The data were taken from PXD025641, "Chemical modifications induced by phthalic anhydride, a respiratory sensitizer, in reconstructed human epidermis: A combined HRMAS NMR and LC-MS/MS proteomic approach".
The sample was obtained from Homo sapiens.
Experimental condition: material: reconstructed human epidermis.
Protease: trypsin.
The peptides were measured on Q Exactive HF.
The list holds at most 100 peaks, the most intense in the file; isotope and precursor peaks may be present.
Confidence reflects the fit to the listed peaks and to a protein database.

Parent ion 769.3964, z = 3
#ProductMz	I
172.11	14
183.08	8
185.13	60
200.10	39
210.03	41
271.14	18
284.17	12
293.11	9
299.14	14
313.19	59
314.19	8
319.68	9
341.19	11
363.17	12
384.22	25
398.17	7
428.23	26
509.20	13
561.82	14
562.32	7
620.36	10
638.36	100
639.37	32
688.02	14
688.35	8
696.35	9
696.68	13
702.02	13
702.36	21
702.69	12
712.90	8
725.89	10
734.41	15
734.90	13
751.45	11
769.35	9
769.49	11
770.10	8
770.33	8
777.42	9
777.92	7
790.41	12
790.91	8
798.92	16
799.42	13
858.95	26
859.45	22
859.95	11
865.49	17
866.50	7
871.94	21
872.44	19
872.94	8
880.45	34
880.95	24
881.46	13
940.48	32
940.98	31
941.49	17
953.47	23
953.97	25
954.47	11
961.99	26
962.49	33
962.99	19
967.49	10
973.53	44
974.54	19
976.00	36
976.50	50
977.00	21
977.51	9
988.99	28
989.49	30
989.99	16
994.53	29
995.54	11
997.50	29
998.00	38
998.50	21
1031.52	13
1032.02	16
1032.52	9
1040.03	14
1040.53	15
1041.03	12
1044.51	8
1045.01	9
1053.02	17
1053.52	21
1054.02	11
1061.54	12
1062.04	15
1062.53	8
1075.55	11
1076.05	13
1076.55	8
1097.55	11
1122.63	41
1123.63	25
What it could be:
1) LAQAYYESTR[+0.9840]KENLPISGHK: good, 90%
Mods: citrullination on R10
Elemental formula: C102H160N28O33
Intensity explained: 63%
Cleavages seen: 14 of 19
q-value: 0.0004
Order not shown by the fragments: L1-A2, S8-R10, P15-I16, H19-K20
Peak identities: [(638.36, "y6"), (185.13, "b2"), (313.19, "b3"), (1122.63, "y10"), (200.10, "int. AQ"), (998.00, "y17^2+ isotope"), (880.45, "y15^2+"), (962.49, "y16^2+ isotope"), (639.37, "y6 isotope"), (989.49, "y17-NH3^2+ isotope"), (997.50, "y17^2+"), (994.53, "y9"), (988.99, "y17-NH3^2+"), (961.99, "y16^2+"), (428.23, "y4"), (1123.63, "y10 isotope"), (384.22, "b4"), (953.97, "y16-NH3^2+ isotope"), (880.95, "y15^2+ isotope"), (953.47, "y16-NH3^2+"), (998.50, "y17^2+ 2nd isotope"), (1053.52, "y18-NH3^2+ isotope"), (871.94, "y15-NH3^2+"), (962.99, "y16^2+ 2nd isotope"), (872.44, "y15-NH3^2+ isotope"), (271.14, "int. AQA"), (865.49, "y8"), (1053.02, "y18-NH3^2+"), (989.99, "y17-NH3^2+ 2nd isotope"), (798.92, "y14^2+"), (734.41, "y13^2+"), (1062.04, "y18^2+ isotope"), (172.11, "int. AQ-CO"), (561.82, "y10^2+"), (734.90, "y13^2+ isotope"), (799.42, "y14^2+ isotope"), (881.46, "y15^2+ 2nd isotope"), (790.41, "y14-NH3^2+"), (284.17, "y2"), (363.17, "int. QAY"), (1061.54, "y18^2+"), (751.45, "y7"), (995.54, "y9 isotope"), (954.47, "y16-NH3^2+ 2nd isotope"), (1054.02, "y18-NH3^2+ 2nd isotope"), (341.19, "y3"), (725.89, "y13-NH3^2+"), (620.36, "y6-H2O"), (319.68, "y6^2+"), (293.11, "int. YE"), (314.19, "b3 isotope"), (872.94, "y15-NH3^2+ 2nd isotope"), (790.91, "y14-NH3^2+ isotope"), (1062.53, "y18^2+ 2nd isotope"), (866.50, "y8 isotope"), (562.32, "y10^2+ isotope"), (398.17, "int. AYY")]